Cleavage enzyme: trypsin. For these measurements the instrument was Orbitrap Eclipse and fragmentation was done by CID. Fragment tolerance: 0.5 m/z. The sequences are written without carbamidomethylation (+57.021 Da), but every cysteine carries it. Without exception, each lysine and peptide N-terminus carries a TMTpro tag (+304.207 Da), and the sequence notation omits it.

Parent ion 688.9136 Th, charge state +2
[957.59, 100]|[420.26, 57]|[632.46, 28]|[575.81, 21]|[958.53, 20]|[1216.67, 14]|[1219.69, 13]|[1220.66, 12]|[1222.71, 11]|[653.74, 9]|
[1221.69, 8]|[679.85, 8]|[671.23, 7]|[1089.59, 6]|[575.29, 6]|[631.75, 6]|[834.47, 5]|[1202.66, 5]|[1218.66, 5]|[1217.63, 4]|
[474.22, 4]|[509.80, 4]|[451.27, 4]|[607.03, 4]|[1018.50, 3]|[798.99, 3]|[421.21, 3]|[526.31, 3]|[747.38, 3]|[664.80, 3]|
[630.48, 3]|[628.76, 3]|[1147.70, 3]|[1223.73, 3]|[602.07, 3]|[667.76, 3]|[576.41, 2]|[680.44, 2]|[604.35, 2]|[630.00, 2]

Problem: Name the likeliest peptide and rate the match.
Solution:
1) DPLGFLAALR (near certain, 99%)

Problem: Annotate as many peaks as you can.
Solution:
747.38: y7
957.59: y9
420.26: b1
630.48: b3
834.47: b5
1018.50: b7
1089.59: b8
1202.66: b9
526.31: y5-NH3
679.85: precursor-H2O^2+
421.21: b1 isotope
958.53: y9 isotope